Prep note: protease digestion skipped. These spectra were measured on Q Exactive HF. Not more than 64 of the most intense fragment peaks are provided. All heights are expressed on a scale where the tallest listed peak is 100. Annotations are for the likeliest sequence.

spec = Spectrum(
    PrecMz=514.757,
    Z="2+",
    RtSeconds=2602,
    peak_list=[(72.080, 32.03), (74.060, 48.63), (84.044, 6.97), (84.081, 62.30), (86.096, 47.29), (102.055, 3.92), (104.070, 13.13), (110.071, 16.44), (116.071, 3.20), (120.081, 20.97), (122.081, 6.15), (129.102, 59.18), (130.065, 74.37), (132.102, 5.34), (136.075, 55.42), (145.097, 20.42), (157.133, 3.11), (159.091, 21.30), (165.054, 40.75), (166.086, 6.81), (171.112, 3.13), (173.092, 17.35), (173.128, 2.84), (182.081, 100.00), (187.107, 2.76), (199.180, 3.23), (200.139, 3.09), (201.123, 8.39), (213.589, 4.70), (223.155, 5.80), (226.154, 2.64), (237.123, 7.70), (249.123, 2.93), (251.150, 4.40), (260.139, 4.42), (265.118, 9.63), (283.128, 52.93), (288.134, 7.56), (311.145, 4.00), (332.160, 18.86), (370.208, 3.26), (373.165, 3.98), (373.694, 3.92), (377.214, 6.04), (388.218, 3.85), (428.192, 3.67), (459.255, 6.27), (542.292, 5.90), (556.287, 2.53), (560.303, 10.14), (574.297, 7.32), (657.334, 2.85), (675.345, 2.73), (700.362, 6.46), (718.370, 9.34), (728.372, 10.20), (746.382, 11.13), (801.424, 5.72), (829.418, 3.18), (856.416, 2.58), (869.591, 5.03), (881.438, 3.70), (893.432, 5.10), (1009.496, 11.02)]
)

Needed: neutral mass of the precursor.
1027.499 Da = 2 × (m/z − 1.00728).

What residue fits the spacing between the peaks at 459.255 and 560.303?
Peak-to-peak difference 101.048; matches threonine (T), residue mass 101.048.

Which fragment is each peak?
a(1) 74.060, imm K-NH3 84.081, imm Y 136.075, a(2) 145.097, imm W 159.091, b(2) 173.092, y(1) 182.081, int(AK) 200.139, int(TW-CO) 260.139, y(2)-H2O 265.118, y(2) 283.128, int(TW) 288.134, b(4)-H2O 370.208, b(7)(2+) 373.694, b(4) 388.218, b(5) 459.255, b(6)-H2O 542.292, b(6) 560.303, b(7)-H2O 728.372, b(7) 746.382, b(8)-H2O 829.418, y(7) 856.416

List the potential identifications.
TAKSATWTY (prob. 99%)